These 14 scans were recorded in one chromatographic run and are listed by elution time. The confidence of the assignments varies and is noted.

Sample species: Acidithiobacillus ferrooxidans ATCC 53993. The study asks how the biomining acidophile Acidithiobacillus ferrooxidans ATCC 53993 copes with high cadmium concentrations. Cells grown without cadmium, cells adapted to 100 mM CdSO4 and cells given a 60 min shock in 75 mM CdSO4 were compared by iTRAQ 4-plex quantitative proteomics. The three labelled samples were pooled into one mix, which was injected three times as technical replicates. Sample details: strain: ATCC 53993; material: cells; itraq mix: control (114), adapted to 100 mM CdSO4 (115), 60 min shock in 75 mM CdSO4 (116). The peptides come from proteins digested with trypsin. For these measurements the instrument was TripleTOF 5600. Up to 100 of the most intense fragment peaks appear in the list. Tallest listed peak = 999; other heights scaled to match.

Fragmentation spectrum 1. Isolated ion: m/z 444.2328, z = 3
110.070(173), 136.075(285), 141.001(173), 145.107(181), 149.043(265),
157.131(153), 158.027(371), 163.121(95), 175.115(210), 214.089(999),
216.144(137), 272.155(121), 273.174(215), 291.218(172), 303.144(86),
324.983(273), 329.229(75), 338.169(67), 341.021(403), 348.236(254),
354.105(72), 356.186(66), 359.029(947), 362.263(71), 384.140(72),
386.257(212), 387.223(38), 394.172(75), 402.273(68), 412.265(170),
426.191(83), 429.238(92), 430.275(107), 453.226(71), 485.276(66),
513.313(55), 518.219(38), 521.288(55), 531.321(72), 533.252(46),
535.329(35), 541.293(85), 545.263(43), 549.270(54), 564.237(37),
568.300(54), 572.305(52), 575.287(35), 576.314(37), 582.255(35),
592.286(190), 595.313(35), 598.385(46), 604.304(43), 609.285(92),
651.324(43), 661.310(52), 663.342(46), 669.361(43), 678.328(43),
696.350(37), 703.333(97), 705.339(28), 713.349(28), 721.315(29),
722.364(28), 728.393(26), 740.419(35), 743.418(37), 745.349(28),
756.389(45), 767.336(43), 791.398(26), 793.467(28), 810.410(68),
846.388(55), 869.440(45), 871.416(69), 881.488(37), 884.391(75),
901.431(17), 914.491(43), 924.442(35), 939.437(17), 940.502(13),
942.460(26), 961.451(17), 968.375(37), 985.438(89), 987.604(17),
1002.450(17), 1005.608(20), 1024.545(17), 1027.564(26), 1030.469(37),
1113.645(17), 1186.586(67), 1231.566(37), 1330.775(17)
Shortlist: {"[iTRAQ4plex]-ALTYEYRDR": "fairly high"}
Ion assignments:
* 175.115 = y1
* 901.431 = y6
* 1002.450 = y7
* 216.144 = b1
* 329.229 = b2
* 430.275 = b3
* 521.288 = b7++
* 592.286 = y4-NH3
* 721.315 = y5-NH3
* 884.391 = y6-NH3
* 985.438 = y7-NH3
* 549.270 = y8-H2O++
* 412.265 = b3-H2O
* 136.075 = Imm-Y
* 145.107 = tag ion

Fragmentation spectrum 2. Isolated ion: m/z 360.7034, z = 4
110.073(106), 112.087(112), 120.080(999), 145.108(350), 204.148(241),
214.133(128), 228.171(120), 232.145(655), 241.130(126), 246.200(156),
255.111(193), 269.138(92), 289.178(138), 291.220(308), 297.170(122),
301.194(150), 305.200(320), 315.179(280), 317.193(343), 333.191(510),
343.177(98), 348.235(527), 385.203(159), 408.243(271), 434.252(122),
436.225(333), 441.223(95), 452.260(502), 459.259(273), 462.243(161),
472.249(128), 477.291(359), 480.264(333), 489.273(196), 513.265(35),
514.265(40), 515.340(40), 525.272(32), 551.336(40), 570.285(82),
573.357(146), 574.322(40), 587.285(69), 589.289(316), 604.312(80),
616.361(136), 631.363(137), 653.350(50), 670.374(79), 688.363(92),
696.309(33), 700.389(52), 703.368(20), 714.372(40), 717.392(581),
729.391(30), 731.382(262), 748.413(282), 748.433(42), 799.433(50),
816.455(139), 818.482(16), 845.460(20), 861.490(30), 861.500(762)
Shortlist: {"[iTRAQ4plex]-STFVIDREGK[iTRAQ4plex]": "high"}
Ion assignments:
* 291.220 = y1
* 348.235 = y2
* 477.291 = y3
* 317.193 = y4++
* 748.413 = y5
* 861.490 = y6
* 232.145 = b1
* 333.191 = b2
* 480.264 = b3
* 616.361 = y4-NH3
* 731.382 = y5-NH3
* 315.179 = b2-H2O
* 462.243 = b3-H2O
* 204.148 = a1
* 305.200 = a2
* 452.260 = a3
* 343.177 = int(REG)
* 514.265 = int(IDRE)
* 112.087 = Imm-R-NH3
* 120.080 = Imm-F

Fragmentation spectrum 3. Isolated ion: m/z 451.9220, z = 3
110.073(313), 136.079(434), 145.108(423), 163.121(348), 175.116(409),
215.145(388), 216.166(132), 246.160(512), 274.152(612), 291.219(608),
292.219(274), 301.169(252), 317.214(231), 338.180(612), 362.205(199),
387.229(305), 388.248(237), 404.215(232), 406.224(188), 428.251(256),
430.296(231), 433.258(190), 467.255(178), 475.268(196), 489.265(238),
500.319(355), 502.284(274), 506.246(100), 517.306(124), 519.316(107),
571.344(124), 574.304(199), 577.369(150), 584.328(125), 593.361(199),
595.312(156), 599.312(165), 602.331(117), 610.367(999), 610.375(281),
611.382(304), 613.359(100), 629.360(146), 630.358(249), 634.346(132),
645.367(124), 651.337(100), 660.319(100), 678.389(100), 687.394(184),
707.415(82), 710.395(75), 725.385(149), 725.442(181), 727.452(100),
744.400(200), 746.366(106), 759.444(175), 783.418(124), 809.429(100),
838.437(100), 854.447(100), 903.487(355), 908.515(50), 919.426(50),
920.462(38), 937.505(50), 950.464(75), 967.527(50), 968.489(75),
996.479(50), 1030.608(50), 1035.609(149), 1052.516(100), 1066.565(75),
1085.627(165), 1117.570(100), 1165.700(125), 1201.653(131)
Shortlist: {"[iTRAQ4plex]-EILEDYRK[iTRAQ4plex]": "high"}
Ion assignments:
* 291.219 = y1
* 610.375 = y3
* 854.447 = y5
* 967.527 = y6
* 274.152 = b1
* 387.229 = b2
* 500.319 = b3
* 629.360 = b4
* 744.400 = b5
* 430.296 = y2-NH3
* 593.361 = y3-NH3
* 475.268 = y6-H2O++
* 246.160 = a1
* 136.079 = Imm-Y
* 145.108 = tag ion

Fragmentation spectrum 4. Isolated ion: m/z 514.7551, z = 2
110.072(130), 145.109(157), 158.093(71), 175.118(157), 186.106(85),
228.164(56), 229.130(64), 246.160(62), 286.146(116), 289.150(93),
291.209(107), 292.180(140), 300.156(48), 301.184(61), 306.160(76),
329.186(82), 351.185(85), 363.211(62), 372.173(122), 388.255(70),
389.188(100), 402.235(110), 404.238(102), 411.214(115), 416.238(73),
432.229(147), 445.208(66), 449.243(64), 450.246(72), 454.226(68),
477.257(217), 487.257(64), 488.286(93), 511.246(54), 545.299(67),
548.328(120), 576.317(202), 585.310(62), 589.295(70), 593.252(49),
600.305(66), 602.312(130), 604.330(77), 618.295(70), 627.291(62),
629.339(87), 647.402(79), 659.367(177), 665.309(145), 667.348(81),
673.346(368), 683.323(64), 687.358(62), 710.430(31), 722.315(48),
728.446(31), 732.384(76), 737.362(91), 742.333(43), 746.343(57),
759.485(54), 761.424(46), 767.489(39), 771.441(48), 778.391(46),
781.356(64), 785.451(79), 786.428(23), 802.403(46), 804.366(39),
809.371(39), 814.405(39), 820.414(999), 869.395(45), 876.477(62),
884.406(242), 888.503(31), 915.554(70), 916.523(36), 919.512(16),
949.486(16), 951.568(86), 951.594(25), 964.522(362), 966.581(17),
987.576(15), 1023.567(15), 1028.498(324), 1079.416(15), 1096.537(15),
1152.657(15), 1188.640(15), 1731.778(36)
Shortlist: {"[iTRAQ4plex]-FANVM[Oxidation]MR": "medium", "[iTRAQ4plex]-FANVMM[Oxidation]R": "very low"}
These differ only in where the modification sits.
Ion assignments (first sequence):
* 175.118 = y1
* 306.160 = y2
* 292.180 = b1
* 363.211 = b2
* 477.257 = b3
* 576.317 = b4
* 158.093 = y1-NH3
* 673.346 = y6-CH4SO
* 548.328 = a4
* 145.109 = tag ion

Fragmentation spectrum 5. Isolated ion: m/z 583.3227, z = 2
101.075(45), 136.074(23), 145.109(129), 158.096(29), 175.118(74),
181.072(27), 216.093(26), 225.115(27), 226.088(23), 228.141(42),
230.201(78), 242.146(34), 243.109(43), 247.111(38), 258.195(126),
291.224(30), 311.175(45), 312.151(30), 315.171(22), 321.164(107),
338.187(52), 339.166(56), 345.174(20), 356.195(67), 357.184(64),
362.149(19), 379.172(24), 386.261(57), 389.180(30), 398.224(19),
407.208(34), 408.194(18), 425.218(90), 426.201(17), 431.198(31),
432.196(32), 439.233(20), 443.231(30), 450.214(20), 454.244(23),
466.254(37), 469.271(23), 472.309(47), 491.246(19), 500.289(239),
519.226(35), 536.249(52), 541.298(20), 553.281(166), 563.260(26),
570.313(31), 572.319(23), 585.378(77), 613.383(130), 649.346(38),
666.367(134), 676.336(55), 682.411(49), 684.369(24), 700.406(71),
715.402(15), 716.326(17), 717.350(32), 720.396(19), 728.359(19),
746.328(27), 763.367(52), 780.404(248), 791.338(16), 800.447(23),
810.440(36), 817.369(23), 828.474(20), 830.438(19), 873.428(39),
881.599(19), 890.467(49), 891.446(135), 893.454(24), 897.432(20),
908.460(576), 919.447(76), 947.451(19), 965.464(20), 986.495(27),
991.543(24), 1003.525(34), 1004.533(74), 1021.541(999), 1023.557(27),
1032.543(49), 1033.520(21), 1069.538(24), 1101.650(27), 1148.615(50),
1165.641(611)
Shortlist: {"[iTRAQ4plex]-LQNISQYR": "high"}
Ion assignments:
* 175.118 = y1
* 338.187 = y2
* 553.281 = y4
* 666.367 = y5
* 780.404 = y6
* 908.460 = y7
* 258.195 = b1
* 386.261 = b2
* 500.289 = b3
* 613.383 = b4
* 700.406 = b5
* 828.474 = b6
* 991.543 = b7
* 158.096 = y1-NH3
* 321.164 = y2-NH3
* 536.249 = y4-NH3
* 649.346 = y5-NH3
* 763.367 = y6-NH3
* 890.467 = y7-H2O
* 891.446 = y7-NH3
* 682.411 = b5-H2O
* 230.201 = a1
* 472.309 = a3
* 315.171 = int(NIS)
* 356.195 = int(QNI)
* 443.231 = int(QNIS)
* 136.074 = Imm-Y
* 145.109 = tag ion

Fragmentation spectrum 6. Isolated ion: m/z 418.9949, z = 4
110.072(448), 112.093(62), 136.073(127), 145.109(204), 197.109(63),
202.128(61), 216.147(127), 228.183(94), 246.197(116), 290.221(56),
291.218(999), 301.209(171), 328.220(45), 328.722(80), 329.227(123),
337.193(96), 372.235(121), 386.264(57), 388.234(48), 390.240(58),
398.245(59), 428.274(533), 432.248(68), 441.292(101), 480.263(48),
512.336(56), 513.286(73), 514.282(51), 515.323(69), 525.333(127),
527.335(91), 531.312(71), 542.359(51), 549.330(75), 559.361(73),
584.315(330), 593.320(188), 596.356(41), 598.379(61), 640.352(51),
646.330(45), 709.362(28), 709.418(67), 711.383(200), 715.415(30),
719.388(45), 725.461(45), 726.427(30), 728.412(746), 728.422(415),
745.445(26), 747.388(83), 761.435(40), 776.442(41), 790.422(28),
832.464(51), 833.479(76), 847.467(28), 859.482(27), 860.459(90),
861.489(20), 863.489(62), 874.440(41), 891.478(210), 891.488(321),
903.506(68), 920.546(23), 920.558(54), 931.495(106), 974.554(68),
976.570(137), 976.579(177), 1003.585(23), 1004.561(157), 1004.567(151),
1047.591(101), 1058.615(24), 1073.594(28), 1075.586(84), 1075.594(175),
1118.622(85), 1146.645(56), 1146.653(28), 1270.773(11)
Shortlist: {"[iTRAQ4plex]-ALGRADYLAAVHK[iTRAQ4plex]": "high"}
Ion assignments:
* 291.218 = y1
* 428.274 = y2
* 527.335 = y3
* 598.379 = y4
* 216.147 = b1
* 329.227 = b2
* 542.359 = b4
* 728.422 = b6
* 891.478 = b7
* 1004.567 = b8
* 1075.594 = b9
* 1146.645 = b10
* 525.333 = b4-NH3
* 596.356 = b5-NH3
* 711.383 = b6-NH3
* 874.440 = b7-NH3
* 863.489 = a7
* 976.570 = a8
* 110.072 = Imm-H
* 136.073 = Imm-Y
* 145.109 = tag ion

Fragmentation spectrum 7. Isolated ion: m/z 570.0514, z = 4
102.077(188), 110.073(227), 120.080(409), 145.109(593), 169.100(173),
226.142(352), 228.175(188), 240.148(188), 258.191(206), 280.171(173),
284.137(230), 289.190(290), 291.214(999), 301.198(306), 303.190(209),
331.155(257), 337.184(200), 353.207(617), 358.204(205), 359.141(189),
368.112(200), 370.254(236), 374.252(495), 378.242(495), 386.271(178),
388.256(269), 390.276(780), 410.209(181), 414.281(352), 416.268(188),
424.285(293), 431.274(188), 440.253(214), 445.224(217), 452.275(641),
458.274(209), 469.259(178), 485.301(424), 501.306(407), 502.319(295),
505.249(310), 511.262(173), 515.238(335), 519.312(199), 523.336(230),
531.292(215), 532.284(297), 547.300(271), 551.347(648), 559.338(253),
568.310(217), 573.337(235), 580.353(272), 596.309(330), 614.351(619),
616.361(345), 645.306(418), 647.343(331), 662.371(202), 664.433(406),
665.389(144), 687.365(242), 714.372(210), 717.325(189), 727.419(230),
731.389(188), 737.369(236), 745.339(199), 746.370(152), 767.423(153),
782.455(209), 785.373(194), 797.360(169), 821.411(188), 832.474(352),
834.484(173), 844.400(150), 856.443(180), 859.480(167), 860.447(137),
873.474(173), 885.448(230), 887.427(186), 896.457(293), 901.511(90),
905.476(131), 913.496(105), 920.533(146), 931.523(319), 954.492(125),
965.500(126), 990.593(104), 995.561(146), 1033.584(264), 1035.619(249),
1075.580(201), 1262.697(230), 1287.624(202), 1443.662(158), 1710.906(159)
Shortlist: {"[iTRAQ4plex]-AHVVILGAGTGGM[Oxidation]PAAYEMK[iTRAQ4plex]": "fairly high"}
Ion assignments:
* 291.214 = y1
* 714.372 = y4
* 856.443 = y6
* 1443.662 = y13
* 353.207 = b2
* 452.275 = b3
* 551.347 = b4
* 664.433 = b5
* 954.492 = y18-NH3++
* 580.353 = b12-H2O++
* 424.285 = a3
* 110.073 = Imm-H
* 145.109 = tag ion

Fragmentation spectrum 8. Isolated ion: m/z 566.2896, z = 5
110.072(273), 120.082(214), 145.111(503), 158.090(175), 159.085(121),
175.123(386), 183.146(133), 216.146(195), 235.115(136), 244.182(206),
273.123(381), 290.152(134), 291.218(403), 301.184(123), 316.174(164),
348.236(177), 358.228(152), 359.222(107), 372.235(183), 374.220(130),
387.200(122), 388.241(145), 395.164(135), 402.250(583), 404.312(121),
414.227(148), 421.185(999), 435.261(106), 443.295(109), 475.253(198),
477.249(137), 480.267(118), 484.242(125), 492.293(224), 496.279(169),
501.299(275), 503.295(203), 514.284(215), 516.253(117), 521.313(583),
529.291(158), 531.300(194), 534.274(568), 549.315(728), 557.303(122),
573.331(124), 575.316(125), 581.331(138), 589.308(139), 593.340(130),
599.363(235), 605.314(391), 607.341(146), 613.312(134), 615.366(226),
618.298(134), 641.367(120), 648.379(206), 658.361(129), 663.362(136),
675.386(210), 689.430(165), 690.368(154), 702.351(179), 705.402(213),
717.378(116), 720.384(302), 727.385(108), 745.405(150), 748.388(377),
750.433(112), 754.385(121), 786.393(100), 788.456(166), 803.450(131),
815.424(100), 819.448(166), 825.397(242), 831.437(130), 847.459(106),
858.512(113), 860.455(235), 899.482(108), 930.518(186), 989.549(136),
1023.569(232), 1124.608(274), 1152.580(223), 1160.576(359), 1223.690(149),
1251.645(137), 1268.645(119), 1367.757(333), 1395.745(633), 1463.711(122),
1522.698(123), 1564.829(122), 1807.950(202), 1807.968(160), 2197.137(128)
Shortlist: {"[iTRAQ4plex]-VTGFVGGSVGRPHPLSDAETNAIMDR": "fairly high"}
Ion assignments:
* 421.185 = y3
* 534.274 = y4
* 605.314 = y5
* 244.182 = b1
* 402.250 = b3
* 549.315 = b4
* 648.379 = b5
* 705.402 = b6
* 581.331 = b11++
* 1395.745 = b13
* 803.450 = b15++
* 1807.950 = b17
* 158.090 = y1-NH3
* 273.123 = y2-NH3
* 516.253 = y4-H2O
* 825.397 = y15-NH3++
* 531.300 = b4-H2O
* 831.437 = b8-H2O
* 930.518 = b9-H2O
* 1367.757 = a13
* 484.242 = int(PLSDA)
* 110.072 = Imm-H
* 120.082 = Imm-F

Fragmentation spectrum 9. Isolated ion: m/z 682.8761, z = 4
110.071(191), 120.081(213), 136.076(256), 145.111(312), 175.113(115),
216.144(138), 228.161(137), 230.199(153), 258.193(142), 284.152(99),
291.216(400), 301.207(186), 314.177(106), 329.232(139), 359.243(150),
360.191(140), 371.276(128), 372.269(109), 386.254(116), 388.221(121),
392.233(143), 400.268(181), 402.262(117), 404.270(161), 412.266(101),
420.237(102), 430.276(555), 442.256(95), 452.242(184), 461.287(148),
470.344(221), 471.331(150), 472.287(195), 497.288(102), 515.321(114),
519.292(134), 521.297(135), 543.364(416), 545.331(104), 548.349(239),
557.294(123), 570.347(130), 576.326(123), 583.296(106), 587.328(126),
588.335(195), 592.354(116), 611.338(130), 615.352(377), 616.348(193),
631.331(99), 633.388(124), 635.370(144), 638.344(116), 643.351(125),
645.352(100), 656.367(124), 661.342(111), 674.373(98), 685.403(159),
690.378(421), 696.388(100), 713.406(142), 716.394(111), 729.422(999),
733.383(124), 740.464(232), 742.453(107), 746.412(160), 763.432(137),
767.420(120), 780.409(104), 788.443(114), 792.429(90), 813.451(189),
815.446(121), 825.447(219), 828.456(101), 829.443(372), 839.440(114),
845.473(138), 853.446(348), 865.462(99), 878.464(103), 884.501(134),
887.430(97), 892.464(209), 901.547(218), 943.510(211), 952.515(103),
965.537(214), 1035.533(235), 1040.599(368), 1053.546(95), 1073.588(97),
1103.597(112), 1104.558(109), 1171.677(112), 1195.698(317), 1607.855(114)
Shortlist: {"[iTRAQ4plex]-ITALADYFNAQK[iTRAQ4plex]PPM[Oxidation]QSSGIK[iTRAQ4plex]": "high"}
Ion assignments:
* 291.216 = y1
* 548.349 = y4
* 763.432 = y6
* 788.443 = y12++
* 845.473 = y13++
* 258.193 = b1
* 359.243 = b2
* 430.276 = b3
* 543.364 = b4
* 729.422 = b6
* 746.412 = y6-NH3
* 892.464 = y7-H2O
* 412.266 = b3-H2O
* 1607.855 = b12-NH3
* 230.199 = a1
* 120.081 = Imm-F
* 136.076 = Imm-Y

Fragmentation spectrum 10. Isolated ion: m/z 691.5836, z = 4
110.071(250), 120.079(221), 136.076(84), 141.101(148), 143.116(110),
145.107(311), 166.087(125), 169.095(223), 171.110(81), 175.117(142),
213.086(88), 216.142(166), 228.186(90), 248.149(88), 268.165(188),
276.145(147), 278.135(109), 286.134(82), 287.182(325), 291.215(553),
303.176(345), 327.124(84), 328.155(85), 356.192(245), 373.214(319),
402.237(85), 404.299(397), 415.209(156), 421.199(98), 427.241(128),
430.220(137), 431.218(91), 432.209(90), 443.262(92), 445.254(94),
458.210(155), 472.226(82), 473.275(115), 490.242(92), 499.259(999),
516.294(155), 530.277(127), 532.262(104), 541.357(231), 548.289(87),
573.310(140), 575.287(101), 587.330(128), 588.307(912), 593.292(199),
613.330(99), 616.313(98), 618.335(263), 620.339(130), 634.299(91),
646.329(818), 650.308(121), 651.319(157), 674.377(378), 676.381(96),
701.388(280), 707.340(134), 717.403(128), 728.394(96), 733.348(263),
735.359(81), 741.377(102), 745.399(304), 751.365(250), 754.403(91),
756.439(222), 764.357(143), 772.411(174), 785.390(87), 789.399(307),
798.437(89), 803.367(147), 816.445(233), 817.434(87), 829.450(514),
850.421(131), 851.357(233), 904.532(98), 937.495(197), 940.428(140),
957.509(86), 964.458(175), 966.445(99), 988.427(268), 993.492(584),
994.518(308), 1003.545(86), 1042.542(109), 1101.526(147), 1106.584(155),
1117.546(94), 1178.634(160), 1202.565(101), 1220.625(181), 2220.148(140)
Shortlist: {"[iTRAQ4plex]-TLNDLAGIEAGTM[Oxidation]NTIHSMTNDQR": "fairly high"}
Ion assignments:
* 175.117 = y1
* 303.176 = y2
* 851.357 = y7
* 988.427 = y8
* 1101.526 = y9
* 1202.565 = y10
* 764.357 = y21+++
* 473.275 = b3
* 588.307 = b4
* 701.388 = b5
* 829.450 = b7
* 754.403 = b6-H2O
* 110.071 = Imm-H
* 145.107 = tag ion
Probable second peptide in the scan: [iTRAQ4plex]-MPGYGTVNLGFDSTIPTR, 3+, precursor 690.69. Ions: y3 373.214, b3 430.220, b5 650.308, y6 674.377, y7 789.399, b7 850.421, b8 964.458, y9 993.492, y10 1106.584, y11 1220.625

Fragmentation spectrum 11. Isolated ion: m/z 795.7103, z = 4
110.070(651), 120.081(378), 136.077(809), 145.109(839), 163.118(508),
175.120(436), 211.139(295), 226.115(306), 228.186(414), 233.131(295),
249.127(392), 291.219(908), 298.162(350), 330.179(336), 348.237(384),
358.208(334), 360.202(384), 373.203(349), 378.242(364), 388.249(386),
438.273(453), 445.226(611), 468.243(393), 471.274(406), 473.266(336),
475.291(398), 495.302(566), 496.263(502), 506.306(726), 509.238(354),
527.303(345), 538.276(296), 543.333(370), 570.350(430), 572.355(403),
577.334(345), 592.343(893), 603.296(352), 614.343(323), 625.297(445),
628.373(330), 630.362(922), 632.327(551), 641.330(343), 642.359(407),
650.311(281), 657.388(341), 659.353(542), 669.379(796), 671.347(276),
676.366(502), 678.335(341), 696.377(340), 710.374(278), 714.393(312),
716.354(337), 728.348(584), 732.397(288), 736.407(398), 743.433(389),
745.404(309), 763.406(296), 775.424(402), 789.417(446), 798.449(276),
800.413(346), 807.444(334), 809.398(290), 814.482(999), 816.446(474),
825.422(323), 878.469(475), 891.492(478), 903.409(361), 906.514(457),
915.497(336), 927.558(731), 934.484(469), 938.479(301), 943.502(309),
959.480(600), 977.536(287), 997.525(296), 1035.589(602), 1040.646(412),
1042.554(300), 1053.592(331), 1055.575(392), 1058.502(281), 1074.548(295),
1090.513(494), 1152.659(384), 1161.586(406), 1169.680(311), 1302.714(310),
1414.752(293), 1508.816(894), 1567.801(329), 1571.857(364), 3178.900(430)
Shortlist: {"[iTRAQ4plex]-SQPLVAVESRDEILADK[iTRAQ4plex]LIALPASISR": "fairly high"}
Ion assignments:
* 175.120 = y1
* 630.362 = y6
* 743.433 = y7
* 814.482 = y8
* 927.558 = y9
* 1040.646 = y10
* 360.202 = b2
* 1055.575 = b9
* 934.484 = b16++
* 358.208 = y3-NH3
* 145.109 = tag ion

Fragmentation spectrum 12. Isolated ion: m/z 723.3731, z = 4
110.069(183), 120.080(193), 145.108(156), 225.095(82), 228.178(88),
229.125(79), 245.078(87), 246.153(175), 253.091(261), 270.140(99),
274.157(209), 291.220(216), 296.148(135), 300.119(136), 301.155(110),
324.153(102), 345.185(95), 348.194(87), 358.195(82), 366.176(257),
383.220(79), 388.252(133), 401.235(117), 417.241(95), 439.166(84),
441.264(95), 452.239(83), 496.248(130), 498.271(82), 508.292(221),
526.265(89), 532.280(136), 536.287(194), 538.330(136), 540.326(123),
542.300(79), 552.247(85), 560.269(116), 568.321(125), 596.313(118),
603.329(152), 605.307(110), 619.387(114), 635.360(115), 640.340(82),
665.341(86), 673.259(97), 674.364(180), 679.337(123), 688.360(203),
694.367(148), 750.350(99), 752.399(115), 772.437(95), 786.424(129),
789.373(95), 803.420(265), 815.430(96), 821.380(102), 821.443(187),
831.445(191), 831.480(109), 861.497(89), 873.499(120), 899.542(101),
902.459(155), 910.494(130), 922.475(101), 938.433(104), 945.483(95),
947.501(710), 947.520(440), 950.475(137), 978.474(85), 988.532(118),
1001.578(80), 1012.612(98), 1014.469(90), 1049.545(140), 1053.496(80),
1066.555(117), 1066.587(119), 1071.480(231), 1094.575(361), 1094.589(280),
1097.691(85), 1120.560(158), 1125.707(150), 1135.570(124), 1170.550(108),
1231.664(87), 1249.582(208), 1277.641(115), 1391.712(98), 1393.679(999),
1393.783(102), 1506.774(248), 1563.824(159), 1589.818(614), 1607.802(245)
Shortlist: {"[iTRAQ4plex]-EAAGSK[iTRAQ4plex]DFPSDLTIVGIIDHWSED": "high"}
Ion assignments:
* 673.259 = y5
* 1014.469 = y8
* 1071.480 = y9
* 1170.550 = y10
* 274.157 = b1
* 345.185 = b2
* 560.269 = b5
* 947.501 = b7
* 1094.575 = b8
* 596.313 = b9++
* 1393.679 = b11
* 1506.774 = b12
* 1607.802 = b13
* 910.494 = b15++
* 245.078 = y2-H2O
* 1589.818 = b13-H2O
* 246.153 = a1
* 300.119 = int(PSD)
* 366.176 = int(IDH)
* 110.069 = Imm-H
* 120.080 = Imm-F
* 145.108 = tag ion

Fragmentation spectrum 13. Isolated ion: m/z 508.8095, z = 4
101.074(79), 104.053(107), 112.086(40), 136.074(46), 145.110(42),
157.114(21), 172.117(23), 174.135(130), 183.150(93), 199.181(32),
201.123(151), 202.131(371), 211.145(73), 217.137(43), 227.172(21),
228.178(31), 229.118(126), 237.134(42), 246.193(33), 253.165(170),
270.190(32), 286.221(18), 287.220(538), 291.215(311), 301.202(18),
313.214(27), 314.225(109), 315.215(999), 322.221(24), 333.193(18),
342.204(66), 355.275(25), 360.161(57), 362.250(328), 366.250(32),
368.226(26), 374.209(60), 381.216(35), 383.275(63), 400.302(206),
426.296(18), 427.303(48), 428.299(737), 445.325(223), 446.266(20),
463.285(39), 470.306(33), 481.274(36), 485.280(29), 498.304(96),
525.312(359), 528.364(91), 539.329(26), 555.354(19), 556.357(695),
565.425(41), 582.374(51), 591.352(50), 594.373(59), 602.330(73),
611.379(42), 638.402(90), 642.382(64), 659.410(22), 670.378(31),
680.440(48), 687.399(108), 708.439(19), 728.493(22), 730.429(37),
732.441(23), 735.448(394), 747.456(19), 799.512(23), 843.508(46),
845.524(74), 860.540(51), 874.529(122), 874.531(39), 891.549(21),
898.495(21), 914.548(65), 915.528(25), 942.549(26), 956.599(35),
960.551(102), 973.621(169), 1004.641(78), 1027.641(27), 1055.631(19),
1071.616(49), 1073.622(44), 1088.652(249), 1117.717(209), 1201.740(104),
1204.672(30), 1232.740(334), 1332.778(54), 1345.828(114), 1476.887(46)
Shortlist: {"[iTRAQ4plex]-GIIQMLDLLRPIYAK[iTRAQ4plex]": "high"}
Ion assignments:
* 291.215 = y1
* 362.250 = y2
* 525.312 = y3
* 638.402 = y4
* 735.448 = y5
* 368.226 = y5++
* 891.549 = y6
* 1004.641 = y7
* 1117.717 = y8
* 1232.740 = y9
* 1345.828 = y10
* 1476.887 = y11
* 202.131 = b1
* 315.215 = b2
* 428.299 = b3
* 556.357 = b4
* 687.399 = b5
* 874.529 = y6-NH3
* 730.429 = y11-NH3++
* 539.329 = b4-NH3
* 670.378 = b5-NH3
* 898.495 = b7-NH3
* 174.135 = a1
* 287.220 = a2
* 400.302 = a3
* 528.364 = a4
* 183.150 = int(PI-CO)
* 201.123 = int(LD-CO)
* 211.145 = int(PI)
* 229.118 = int(LD)
* 270.190 = int(LR)
* 342.204 = int(LDL)
* 360.161 = int(MLD)
* 374.209 = int(PIY)
* 383.275 = int(LLR)
* 498.304 = int(DLLR)
* 104.053 = Imm-M
* 112.086 = Imm-R-NH3
* 136.074 = Imm-Y
* 145.110 = tag ion

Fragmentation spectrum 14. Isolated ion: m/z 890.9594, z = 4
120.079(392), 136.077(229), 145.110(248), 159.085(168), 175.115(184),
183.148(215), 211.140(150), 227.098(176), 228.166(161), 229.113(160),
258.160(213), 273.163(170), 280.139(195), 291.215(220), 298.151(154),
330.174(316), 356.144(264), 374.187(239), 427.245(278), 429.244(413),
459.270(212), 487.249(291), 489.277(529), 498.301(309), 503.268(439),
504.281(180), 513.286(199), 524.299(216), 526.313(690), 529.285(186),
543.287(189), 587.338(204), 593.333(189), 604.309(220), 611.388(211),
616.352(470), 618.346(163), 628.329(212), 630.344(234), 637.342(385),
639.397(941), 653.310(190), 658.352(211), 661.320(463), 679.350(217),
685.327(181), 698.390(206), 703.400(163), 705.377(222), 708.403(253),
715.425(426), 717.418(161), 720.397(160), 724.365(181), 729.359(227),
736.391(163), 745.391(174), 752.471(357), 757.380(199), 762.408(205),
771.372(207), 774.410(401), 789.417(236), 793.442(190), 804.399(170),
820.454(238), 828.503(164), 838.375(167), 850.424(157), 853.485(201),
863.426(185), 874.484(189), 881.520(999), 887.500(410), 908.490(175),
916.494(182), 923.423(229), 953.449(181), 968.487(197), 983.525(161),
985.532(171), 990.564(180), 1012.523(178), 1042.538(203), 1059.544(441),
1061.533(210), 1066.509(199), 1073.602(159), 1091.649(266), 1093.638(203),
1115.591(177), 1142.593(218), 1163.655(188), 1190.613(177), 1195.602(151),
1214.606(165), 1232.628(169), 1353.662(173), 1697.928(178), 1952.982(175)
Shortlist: {"[iTRAQ4plex]-ANPVLLEPIFAVEVVTPEEYM[Oxidation]GDIIGDINSR": "fairly high"}
Ion assignments:
* 489.277 = y4
* 604.309 = y5
* 661.320 = y6
* 774.410 = y7
* 887.500 = y8
* 1059.544 = y10
* 685.327 = y12++
* 427.245 = b3
* 526.313 = b4
* 639.397 = b5
* 752.471 = b6
* 881.520 = b7
* 1091.649 = b9
* 757.380 = y7-NH3
* 356.144 = int(PEE)
* 120.079 = Imm-F
* 136.077 = Imm-Y
* 145.110 = tag ion